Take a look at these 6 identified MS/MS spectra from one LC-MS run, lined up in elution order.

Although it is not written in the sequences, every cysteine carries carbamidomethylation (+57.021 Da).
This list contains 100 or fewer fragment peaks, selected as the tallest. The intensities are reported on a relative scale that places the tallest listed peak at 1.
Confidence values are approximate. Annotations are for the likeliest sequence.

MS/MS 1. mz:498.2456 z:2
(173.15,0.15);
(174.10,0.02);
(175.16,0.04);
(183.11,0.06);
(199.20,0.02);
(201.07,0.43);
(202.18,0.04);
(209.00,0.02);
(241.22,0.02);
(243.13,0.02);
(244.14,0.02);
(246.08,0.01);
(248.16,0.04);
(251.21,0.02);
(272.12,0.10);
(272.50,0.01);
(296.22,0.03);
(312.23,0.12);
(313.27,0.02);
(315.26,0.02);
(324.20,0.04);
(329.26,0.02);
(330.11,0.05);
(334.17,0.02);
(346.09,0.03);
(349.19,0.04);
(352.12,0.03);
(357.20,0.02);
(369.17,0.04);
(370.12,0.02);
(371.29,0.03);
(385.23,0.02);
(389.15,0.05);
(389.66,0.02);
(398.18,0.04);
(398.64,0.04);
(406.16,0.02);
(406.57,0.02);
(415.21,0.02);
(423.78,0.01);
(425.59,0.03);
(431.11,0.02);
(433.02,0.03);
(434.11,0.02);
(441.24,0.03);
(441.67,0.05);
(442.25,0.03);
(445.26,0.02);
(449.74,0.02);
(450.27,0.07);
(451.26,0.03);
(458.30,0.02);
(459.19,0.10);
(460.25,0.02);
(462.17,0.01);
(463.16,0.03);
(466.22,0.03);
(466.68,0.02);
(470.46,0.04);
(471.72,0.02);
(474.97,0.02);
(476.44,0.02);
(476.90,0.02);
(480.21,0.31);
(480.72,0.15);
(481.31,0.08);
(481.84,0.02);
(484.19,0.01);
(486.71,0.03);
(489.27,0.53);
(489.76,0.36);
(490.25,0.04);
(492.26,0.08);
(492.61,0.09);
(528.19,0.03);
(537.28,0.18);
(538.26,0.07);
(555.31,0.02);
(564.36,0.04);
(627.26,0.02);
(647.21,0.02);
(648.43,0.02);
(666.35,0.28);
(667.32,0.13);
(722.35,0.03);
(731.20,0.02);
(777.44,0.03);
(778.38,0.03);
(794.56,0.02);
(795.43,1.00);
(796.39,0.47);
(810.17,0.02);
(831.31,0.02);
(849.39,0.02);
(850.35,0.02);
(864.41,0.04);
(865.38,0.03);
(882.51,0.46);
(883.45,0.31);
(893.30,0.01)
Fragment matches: a2 at 173.15, b2-H2O at 183.11, b2 at 201.07, y2 at 248.16, b3-H2O at 312.23, b3 at 330.11, y3 at 349.19, b4-H2O at 441.24, y4 at 450.27, y4 iso1 at 451.26, b4 at 459.19, b4 iso1 at 460.25, prec-H2O(2+) at 489.27, b5-H2O at 528.19, y5 at 537.28, y5 iso1 at 538.26, y6 at 666.35, y6 iso1 at 667.32, y7-H2O at 777.44, y7-NH3 at 778.38, y7 at 795.43, y7 iso1 at 796.39, y8-H2O at 864.41, y8 at 882.51, y8 iso1 at 883.45
Suggested sequence: ISEESTTTK
How sure: 0.99
Modified residues: none
Monoisotopic mass: 994.4819 Da
Explained intensity: 63%
Bonds covered: 7 of 8
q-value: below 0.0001
Taxon: Prymnesium parvum

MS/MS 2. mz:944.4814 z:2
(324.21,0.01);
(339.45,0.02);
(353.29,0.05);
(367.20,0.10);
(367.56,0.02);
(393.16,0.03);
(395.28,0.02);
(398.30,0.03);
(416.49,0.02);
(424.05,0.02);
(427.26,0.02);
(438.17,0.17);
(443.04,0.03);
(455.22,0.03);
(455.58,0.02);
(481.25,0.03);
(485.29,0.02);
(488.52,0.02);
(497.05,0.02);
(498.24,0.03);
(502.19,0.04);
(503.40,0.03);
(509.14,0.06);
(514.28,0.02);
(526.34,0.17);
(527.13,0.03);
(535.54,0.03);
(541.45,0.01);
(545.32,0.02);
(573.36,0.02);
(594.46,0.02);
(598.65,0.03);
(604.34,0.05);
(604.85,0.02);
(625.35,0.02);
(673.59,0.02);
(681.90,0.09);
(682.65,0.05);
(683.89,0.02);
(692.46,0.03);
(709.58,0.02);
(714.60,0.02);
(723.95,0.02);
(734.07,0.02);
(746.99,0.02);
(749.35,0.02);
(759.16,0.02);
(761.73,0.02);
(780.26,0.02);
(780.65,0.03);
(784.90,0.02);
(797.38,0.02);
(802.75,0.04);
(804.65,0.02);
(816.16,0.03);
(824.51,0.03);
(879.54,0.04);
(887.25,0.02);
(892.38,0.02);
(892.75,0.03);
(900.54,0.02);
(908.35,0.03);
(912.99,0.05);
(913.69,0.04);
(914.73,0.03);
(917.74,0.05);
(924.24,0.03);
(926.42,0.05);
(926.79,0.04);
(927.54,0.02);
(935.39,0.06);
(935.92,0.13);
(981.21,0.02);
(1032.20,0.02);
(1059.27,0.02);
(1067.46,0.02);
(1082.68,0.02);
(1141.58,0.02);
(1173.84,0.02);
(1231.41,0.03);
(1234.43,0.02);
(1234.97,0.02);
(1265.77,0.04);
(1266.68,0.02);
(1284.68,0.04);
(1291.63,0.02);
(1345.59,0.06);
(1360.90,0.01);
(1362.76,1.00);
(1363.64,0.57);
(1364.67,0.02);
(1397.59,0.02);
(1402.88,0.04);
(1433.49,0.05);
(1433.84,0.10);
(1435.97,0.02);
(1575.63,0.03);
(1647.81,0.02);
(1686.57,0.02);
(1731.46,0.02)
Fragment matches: b4-NH3 at 367.20, a5 at 427.26, b5-NH3 at 438.17, b5 at 455.22, b6 at 526.34, y6 at 604.34, y14(2+) at 681.90, a8 at 692.46, y9 at 879.54, y13 at 1265.77, b14 at 1284.68, y14 at 1362.76, y14 iso1 at 1363.64, y15 at 1433.84
Suggested sequence: QLAAAAPPTSTSSTPTTTGK
How sure: 0.90
Modified residues: none
Monoisotopic mass: 1886.9585 Da
Explained intensity: 51%
Bonds covered: 5 of 19
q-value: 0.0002
Taxon: Prymnesium parvum

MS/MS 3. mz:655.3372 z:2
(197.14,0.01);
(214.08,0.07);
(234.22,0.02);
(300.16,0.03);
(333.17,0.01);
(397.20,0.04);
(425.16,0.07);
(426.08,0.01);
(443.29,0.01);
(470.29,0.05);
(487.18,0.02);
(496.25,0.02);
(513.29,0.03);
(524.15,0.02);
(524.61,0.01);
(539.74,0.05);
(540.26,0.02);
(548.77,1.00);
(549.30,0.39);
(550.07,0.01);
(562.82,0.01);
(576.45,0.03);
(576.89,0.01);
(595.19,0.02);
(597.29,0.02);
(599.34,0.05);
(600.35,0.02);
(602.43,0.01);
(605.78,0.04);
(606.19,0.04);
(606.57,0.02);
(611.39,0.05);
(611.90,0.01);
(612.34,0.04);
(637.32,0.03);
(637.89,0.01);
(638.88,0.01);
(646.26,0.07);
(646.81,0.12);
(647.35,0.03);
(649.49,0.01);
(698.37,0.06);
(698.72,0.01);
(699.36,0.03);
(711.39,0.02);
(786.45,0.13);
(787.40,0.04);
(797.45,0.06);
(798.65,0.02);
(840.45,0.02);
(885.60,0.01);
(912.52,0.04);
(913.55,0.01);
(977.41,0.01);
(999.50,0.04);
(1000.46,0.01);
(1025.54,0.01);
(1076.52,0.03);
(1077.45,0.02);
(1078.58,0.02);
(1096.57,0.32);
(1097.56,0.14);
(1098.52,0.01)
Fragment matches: b3 at 214.08, y3 at 397.20, a6 at 487.18, y9(2+) at 513.29, y10(2+) at 548.77, y5 at 611.39, y6 at 698.37, y10 at 1096.57, y10 iso1 at 1097.56
Suggested sequence: AAAADDPSLTHLK
How sure: 0.90
Modified residues: none
Monoisotopic mass: 1308.6674 Da
Explained intensity: 48%
Bonds covered: 5 of 12
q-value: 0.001
Taxon: Prymnesium parvum

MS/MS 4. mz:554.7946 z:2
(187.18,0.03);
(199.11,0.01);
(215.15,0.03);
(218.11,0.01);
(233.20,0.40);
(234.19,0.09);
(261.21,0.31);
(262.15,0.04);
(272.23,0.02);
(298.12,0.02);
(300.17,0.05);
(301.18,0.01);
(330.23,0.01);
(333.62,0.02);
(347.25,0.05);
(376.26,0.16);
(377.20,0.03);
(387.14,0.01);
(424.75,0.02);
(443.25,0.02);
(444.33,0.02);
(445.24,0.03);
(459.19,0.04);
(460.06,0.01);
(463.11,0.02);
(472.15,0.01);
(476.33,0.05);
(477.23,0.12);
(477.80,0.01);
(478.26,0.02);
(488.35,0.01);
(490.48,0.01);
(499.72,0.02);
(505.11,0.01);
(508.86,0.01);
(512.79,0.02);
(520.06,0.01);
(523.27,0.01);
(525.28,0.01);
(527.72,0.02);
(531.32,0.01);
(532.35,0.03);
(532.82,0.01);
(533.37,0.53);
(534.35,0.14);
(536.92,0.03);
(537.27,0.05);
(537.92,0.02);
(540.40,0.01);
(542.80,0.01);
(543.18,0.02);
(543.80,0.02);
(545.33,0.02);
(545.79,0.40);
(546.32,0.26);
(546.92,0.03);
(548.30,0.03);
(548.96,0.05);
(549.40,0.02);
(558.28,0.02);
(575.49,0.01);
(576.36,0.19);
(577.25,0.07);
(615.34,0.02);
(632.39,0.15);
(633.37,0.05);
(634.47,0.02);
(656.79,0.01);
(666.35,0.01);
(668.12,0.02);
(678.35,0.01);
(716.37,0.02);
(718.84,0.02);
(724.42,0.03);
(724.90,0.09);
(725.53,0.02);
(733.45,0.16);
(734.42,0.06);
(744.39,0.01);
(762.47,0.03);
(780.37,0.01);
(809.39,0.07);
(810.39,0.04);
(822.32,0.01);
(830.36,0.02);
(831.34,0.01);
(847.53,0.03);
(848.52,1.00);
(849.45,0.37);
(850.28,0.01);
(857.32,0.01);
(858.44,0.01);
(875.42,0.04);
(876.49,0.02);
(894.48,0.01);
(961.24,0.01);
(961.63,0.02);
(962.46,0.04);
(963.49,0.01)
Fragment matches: a2 at 233.20, y2 at 234.19, b2 at 261.21, y3 at 347.25, b3 at 376.26, b3 iso1 at 377.20, y8(2+) at 424.75, y4 at 476.33, b4 at 477.23, y5 at 533.37, y5 iso1 at 534.35, prec-H2O(2+) at 545.79, b5-H2O at 558.28, b5 at 576.36, b5 iso1 at 577.25, y6 at 632.39, b6 at 633.37, b6 iso1 at 634.47, y7 at 733.45, b7 at 762.47, a8 at 847.53, y8 at 848.52, y8 iso1 at 849.45, b8 at 875.42, b8 iso1 at 876.49, b9 at 962.46, b9 iso1 at 963.49
Suggested sequence: FLDTVGEISK
How sure: 0.99
Modified residues: none
Monoisotopic mass: 1107.5812 Da
Explained intensity: 72%
Bonds covered: 8 of 9
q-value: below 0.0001
Taxon: Prymnesium parvum

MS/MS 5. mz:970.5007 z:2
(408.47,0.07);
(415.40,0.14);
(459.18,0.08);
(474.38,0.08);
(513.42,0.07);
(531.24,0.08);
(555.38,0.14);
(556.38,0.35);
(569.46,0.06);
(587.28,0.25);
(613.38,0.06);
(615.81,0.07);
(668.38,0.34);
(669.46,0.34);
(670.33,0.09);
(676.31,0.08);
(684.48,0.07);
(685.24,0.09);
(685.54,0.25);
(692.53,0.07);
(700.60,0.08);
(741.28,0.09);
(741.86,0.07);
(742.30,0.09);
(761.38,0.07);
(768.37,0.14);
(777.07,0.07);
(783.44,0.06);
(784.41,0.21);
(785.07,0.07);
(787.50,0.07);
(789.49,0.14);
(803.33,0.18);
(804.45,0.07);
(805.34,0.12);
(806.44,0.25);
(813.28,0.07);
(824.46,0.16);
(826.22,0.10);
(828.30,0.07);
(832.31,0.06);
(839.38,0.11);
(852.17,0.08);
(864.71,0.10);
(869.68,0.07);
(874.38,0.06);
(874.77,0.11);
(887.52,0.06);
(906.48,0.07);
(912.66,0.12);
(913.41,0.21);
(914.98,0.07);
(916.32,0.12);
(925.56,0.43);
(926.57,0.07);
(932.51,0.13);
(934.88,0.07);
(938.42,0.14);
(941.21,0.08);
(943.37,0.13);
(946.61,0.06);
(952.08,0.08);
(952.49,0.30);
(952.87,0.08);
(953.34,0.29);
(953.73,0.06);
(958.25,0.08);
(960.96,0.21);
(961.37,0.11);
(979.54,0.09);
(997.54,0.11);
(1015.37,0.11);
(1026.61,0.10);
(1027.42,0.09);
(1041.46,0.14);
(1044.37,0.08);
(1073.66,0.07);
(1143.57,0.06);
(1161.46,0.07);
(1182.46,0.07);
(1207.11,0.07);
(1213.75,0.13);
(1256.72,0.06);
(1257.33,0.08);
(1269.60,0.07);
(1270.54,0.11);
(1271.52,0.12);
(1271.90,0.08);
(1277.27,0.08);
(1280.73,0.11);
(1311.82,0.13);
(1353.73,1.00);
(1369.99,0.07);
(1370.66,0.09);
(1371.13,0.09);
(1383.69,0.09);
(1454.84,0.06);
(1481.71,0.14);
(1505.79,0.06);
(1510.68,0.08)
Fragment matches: b4 at 459.18, y4 at 474.38, y5-H2O at 513.42, y5 at 531.24, b5-H2O at 569.46, b5 at 587.28, y13-H2O(2+) at 668.38, b6 at 684.48, y8 at 828.30, y16(2+) at 864.71, y9 at 925.56, y9 iso1 at 926.57, prec-H2O(2+) at 961.37, b9-H2O at 997.54, y10 at 1026.61, y12 at 1256.72, b12 at 1280.73, y13 at 1353.73, y14 at 1481.71
Suggested sequence: VIVFQPETTPPAEGETPK
How sure: 0.99
Modified residues: none
Monoisotopic mass: 1938.9939 Da
Explained intensity: 27%
Bonds covered: 10 of 17
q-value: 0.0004
Taxon: Prymnesium parvum

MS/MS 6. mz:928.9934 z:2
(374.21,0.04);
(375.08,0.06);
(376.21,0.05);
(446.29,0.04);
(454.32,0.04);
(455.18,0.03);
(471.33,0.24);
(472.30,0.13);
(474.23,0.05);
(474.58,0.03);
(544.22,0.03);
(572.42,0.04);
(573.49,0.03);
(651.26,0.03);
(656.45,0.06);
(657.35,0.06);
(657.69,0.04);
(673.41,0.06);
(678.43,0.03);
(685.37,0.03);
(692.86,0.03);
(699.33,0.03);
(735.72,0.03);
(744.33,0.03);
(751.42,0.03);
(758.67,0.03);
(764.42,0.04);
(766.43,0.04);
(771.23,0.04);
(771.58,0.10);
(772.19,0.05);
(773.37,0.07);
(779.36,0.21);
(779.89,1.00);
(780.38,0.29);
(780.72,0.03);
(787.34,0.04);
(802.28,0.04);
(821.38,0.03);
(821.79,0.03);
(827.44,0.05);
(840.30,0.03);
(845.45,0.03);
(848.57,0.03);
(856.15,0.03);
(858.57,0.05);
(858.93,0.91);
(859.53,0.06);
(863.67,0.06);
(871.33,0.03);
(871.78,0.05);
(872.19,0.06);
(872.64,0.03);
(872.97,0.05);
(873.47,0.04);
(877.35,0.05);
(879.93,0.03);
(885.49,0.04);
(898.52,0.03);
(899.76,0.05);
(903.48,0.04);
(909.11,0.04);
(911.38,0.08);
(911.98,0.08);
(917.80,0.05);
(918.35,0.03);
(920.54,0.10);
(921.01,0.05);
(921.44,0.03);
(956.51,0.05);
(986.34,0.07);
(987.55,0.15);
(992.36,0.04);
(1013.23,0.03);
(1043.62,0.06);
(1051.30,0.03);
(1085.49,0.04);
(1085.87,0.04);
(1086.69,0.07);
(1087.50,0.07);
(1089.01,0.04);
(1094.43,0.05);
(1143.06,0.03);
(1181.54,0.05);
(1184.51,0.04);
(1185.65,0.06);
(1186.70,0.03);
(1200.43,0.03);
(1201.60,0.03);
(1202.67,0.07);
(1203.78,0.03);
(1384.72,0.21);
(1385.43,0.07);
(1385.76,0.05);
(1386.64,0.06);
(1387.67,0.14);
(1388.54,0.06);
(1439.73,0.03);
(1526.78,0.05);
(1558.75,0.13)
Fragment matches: y3 at 374.21, y4-NH3 at 454.32, y4 at 471.33, b4 at 544.22, y6 at 656.45, b5 at 673.41, y7 at 771.58, y14(2+) at 779.89, b9 at 1086.69, b10 at 1201.60
Suggested sequence: LWPFEVVSQDGKPNIK
How sure: 0.99
Modified residues: none
Monoisotopic mass: 1855.9832 Da
Explained intensity: 23%
Bonds covered: 7 of 15
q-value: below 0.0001
Taxon: Prymnesium parvum

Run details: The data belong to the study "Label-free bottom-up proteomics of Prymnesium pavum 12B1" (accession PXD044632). Sample: Prymnesium parvum. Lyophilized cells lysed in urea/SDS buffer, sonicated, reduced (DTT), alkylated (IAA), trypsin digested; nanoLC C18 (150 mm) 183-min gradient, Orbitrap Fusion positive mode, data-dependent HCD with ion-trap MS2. Sample details: strain: 12B1; material: lyophilized cell pellet; extract: tryptic peptides (urea/SDS lysate). Proteolytic enzyme: trypsin. Peptides were fragmented with CID and the spectra were recorded on Orbitrap Fusion. MS2 resolution: low (0.5 m/z tolerance).